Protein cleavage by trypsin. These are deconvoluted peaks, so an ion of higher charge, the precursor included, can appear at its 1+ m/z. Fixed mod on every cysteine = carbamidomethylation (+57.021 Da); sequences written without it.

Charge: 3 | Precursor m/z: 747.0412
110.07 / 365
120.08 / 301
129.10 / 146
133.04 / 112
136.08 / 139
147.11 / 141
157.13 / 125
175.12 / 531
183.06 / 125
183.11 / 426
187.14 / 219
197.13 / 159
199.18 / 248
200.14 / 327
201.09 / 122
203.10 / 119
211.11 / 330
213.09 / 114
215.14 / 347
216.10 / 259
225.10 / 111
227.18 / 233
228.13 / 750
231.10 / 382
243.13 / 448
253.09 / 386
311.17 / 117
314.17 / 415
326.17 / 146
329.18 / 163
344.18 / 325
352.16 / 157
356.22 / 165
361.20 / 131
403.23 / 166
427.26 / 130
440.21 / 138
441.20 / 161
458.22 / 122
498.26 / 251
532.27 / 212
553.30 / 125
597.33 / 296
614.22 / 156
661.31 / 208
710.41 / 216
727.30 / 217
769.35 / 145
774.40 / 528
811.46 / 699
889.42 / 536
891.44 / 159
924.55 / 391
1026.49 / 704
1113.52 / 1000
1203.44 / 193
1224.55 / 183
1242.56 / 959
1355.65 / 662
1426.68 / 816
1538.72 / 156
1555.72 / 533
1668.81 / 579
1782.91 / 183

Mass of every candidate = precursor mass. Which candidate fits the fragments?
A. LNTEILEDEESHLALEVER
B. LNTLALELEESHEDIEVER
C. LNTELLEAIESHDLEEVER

Option C, LNTELLEAIESHDLEEVER. Match counts for b and y ions: 10 for A, 9 for B and 17 for C.

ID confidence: very strong, 99%
Fragment matches: 110.07 imm H, 175.12 y1+, 199.18 int(LL-CO), 200.14 a2+, 201.09 int(EA), 203.10 int(TE-CO), 211.11 b2-NH3+, 213.09 int(TE-H2O), 215.14 int(EL-CO), 216.10 int(NT), 225.10 int(SH), 227.18 int(LL), 228.13 b2+, 231.10 int(TE), 243.13 int(EL), 253.09 int(HD), 311.17 b3-H2O+, 314.17 int(LEA), 326.17 int(TEL-H2O), 329.18 b3+, 344.18 int(TEL), 356.22 int(ELL), 403.23 y3+, 427.26 int(LLEA), 440.21 b4-H2O+, 441.20 b4-NH3+, 458.22 b4+, 532.27 y4+, 553.30 b5-H2O+, 661.31 y5+, 769.35 y13-H2O++, 774.40 y6+, 889.42 y7+, 891.44 y15++, 1026.49 y8+, 1113.52 y9+, 1224.55 y10-H2O+, 1242.56 y10+, 1355.65 y11+, 1426.68 y12+, 1555.72 y13+, 1668.81 y14+